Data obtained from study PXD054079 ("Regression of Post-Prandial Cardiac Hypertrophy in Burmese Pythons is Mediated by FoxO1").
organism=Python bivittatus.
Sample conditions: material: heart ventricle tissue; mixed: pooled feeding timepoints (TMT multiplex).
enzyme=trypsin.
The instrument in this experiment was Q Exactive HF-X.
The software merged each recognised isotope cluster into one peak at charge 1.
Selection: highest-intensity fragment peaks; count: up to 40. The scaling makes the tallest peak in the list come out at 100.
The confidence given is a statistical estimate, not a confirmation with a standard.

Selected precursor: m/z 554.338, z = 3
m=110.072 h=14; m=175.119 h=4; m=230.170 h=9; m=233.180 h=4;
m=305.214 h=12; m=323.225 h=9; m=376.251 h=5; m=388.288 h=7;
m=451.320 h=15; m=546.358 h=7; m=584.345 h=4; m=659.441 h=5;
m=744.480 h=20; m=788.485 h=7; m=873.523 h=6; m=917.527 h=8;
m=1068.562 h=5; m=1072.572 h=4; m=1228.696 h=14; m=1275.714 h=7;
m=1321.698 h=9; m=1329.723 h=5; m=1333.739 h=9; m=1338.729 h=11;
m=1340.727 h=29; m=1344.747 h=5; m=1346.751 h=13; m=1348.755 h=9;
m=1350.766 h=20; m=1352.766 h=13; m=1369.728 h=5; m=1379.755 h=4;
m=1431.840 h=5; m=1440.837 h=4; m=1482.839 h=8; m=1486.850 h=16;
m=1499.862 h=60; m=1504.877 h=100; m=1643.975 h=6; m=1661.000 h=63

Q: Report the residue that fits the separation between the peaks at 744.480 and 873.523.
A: The peaks are 129.043 apart, matching glutamate (E) with residue mass 129.043.

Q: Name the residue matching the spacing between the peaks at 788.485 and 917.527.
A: Observed difference: 129.042. Matching residue: glutamate (E). Residue mass: 129.043.

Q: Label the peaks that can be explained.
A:
110.072,immonium H
305.214,tag ion
376.251,b_1
451.320,y_1
546.358,b_3
659.441,b_4
744.480,y_3
788.485,b_5
873.523,y_4
917.527,b_6
1661.000,precursor

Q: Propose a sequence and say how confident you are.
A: [+304.2071]-AGLLEEHRK[+304.2071]
Estimated probability: 0.99

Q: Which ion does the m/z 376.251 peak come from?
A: The ion b_1 gives the peak at m/z 376.251; it corresponds to the first residue (A), charge 1+.

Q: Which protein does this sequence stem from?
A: Multifunctional fusion protein (ALDH4A1, A0A9F3QT64), residues 404 to 412.

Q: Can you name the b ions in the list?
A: b1, b3, b4, b5 and b6.

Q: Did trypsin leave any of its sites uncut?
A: 1: after R8.